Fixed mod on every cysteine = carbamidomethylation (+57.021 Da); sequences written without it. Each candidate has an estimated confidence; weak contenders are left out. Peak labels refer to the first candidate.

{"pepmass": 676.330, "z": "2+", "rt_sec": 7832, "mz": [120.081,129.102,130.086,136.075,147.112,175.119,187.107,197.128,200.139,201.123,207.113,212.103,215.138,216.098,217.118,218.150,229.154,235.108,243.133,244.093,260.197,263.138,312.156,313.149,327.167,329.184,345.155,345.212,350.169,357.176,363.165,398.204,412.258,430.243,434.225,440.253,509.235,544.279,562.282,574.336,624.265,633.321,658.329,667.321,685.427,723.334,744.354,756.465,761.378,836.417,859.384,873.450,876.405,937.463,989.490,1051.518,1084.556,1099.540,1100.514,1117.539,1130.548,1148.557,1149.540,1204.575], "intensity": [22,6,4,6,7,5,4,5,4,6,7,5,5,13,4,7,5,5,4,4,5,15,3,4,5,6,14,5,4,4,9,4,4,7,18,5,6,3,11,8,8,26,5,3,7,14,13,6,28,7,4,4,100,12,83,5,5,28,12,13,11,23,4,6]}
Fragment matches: [(120.081, "F immonium"), (129.102, "y1-H2O"), (130.086, "y1-NH3"), (147.112, "y1"), (200.139, "y2-H2O"), (201.123, "y2-NH3"), (207.113, "a2"), (216.098, "internal SQ"), (218.150, "y2"), (235.108, "b2"), (244.093, "internal DQ"), (329.184, "y3-H2O"), (345.155, "b3-H2O"), (357.176, "internal QLD"), (363.165, "b3"), (434.225, "y4"), (562.282, "y5"), (633.321, "y6"), (667.321, "precursor-H2O²⁺"), (744.354, "y7-NH3"), (761.378, "y7"), (859.384, "y8-NH3"), (876.405, "y8"), (989.490, "y9"), (1099.540, "y10-H2O"), (1100.514, "y10-NH3"), (1117.539, "y10"), (1204.575, "y11")]
Proposed sequence: FSQLDQAQSEAK (prob. 99%)
Chemical formula: C57H90N16O22
Intensity explained: 67%
Observed mass: 1350.645 Da
Order taken from the database: S9-E10

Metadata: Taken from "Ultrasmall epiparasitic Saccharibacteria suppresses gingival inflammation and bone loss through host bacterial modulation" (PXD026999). Organism(s): Schaalia odontolytica. Sample conditions: material: cell wall; medium: brain heart infusion (BHI) broth; time: 24 h growth; extract: mutanolysin-released cell wall proteins. Proteins were cut into peptides with trypsin. What were the spectra measured on? Orbitrap Fusion.